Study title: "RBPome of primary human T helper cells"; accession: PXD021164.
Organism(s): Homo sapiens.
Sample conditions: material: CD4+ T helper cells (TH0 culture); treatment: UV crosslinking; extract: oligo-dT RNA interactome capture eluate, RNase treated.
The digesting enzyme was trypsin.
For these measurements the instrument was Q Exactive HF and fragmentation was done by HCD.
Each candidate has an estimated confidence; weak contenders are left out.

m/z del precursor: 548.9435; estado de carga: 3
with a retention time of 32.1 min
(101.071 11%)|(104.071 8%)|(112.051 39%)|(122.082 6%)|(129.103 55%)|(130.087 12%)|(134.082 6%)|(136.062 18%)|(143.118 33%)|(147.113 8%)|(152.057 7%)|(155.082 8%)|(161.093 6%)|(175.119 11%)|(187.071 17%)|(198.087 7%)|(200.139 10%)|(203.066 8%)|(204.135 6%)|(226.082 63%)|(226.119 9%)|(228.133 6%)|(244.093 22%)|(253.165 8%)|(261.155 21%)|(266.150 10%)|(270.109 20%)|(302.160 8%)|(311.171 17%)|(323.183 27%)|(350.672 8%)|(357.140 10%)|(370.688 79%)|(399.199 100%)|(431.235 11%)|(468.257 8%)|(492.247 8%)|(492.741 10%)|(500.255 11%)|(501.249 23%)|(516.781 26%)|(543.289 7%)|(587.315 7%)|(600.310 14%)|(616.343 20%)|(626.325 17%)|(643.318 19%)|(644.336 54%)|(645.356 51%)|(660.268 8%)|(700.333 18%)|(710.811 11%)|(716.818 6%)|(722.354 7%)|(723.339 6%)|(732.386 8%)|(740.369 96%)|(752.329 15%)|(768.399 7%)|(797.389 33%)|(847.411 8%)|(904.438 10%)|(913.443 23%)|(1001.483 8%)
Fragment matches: 129.10 y(1)-H2O, 130.09 y(1)-NH3, 147.11 y(1), 253.17 b(2)-NH3, 261.16 y(2), 270.11 int PGD, 323.18 y(6)^2+, 357.14 int PGDS, 492.25 y(10)-H2O^2+, 492.74 y(10)-NH3^2+, 501.25 y(10)^2+, 543.29 b(4), 616.34 a(5), 626.33 b(5)-H2O, 644.34 b(5), 645.36 y(6), 732.39 y(7), 847.41 y(8), 904.44 y(9), 913.44 b(8), 1001.48 y(10)
Assignment: LRE(cam)STPGDSPSTVNK 55% / (cam)-LRESTPGDSPSTVNK 10%
Same sequence; the site is what is uncertain.